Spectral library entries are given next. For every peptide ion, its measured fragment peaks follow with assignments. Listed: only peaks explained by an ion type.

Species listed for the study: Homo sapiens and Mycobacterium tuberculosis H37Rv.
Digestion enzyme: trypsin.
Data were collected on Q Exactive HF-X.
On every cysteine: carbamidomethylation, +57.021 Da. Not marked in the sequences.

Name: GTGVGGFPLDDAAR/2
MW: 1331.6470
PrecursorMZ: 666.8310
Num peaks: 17
120.081 54 imm F
141.066 9 b2-H2O
159.076 14 b2
175.119 35 y1
198.087 27 b3-H2O
216.097 17 b3
258.110 11 internal DAA
258.144 10 internal TGV
317.193 20 y3
379.196 10 y7++
432.220 18 y4
547.248 11 y5
558.267 13 b7-H2O
757.385 100 y7
904.453 15 y8
961.468 27 y9
1018.494 100 y10
P(correct): 99%

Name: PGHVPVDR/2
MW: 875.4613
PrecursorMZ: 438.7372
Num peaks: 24
110.072 43 imm H
112.088 2 imm R-NH3
127.087 2 a2
155.082 2 b2
158.093 2 y1-NH3
175.119 27 y1
195.088 14 internal GH
209.140 16 internal HV-CO
237.135 17 internal HV
264.146 2 a3
273.120 2 y2-NH3
290.147 2 y2
292.141 45 b3
294.157 8 internal GHV
361.702 9 y6++
363.215 14 a4
390.212 7 y7++
391.210 11 b4
468.258 2 y4-H2O
469.241 5 y4-NH3
486.268 100 y4
585.337 30 y5
722.395 6 y6
779.417 9 y7
P(correct): 99%

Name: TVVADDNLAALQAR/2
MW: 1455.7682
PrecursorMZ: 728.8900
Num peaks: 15
101.071 19 imm Q
173.128 73 a2
175.119 25 y1
201.123 100 b2
300.191 22 b3
374.214 8 y3
487.298 11 y4
558.336 19 y5
629.374 47 y6
742.458 12 y7
856.499 25 y8
971.523 19 y9
1086.553 40 y10
1157.589 74 y11
1256.657 24 y12
P(correct): 99%

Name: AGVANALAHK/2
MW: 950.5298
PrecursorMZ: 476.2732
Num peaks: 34
101.071 7 a2
110.071 33 imm H
129.066 11 b2
129.102 46 y1-H2O
130.086 15 y1-NH3
143.118 9 internal VA-CO
147.113 27 y1
157.097 13 internal GV
171.113 8 internal VA
186.087 9 internal AN
200.139 6 a3
209.103 13 internal AH
228.134 55 b3
257.124 9 internal ANA
266.161 22 y2-H2O
271.176 9 a4
284.171 43 y2
299.171 10 b4
322.187 5 internal LAH
327.190 5 y6++
355.208 27 y3
362.708 17 y7++
370.208 7 internal ANAL
396.187 7 b5-NH3
412.242 9 y8++
440.753 10 y9++
468.292 20 y4
539.330 26 y5
636.345 8 y6-NH3
653.372 57 y6
707.384 10 y7-NH3
724.409 100 y7
823.480 7 y8
880.500 7 y9
P(correct): 99%

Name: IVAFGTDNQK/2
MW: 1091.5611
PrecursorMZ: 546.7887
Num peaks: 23
101.071 4 imm Q
120.081 30 imm F
129.102 18 y1-H2O
130.086 6 y1-NH3
147.113 12 y1
159.077 5 internal GT
185.165 100 a2
191.118 9 internal AF-CO
213.160 56 b2
219.113 6 internal AF
243.110 5 internal NQ
258.144 7 y2-NH3
275.171 5 y2
284.197 15 b3
389.213 12 y3
504.243 5 y4
605.287 6 y5
662.312 33 y6
809.379 23 y7
862.401 4 y8-H2O
863.387 8 y8-NH3
880.416 64 y8
979.485 8 y9
P(correct): 99%